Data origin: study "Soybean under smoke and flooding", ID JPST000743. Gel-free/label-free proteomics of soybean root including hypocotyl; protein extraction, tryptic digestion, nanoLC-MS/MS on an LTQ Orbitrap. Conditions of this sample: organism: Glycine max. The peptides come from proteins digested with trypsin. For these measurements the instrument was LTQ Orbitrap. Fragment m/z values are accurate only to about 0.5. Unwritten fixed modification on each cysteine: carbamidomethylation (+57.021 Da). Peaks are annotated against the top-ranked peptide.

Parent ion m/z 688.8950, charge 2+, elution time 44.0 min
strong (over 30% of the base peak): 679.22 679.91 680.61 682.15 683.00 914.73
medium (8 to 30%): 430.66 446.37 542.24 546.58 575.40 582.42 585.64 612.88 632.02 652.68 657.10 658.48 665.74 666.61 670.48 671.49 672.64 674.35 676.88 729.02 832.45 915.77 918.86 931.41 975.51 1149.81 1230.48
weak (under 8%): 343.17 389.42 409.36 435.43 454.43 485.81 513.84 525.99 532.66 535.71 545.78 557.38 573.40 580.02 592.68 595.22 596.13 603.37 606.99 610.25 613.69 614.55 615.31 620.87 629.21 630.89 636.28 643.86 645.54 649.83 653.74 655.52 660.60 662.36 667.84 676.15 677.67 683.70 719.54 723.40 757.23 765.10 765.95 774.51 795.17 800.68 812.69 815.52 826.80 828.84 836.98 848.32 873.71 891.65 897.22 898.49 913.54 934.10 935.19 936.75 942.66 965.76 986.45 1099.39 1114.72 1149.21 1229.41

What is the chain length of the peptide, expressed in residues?
Number of residues: 13.

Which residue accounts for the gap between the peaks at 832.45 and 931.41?
With a residue mass of 99.07, valine (V) matches the gap of 98.96.

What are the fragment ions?
y4: 446.37
y11++: 575.40
y6: 658.48
parent-H2O++: 679.91
b8: 832.45
b9-H2O: 913.54
b9: 931.41
y9: 975.51
y11: 1149.81
b12: 1230.48

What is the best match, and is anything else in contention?
INSSM(ox)AVLVSVLK
Probability: 0.99

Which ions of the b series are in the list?
b8, b9 and b12.

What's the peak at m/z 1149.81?
m/z: 1149.81 | Ion: y11 | Description: the last 11 residues (SSMAVLVSVLK), charge 1+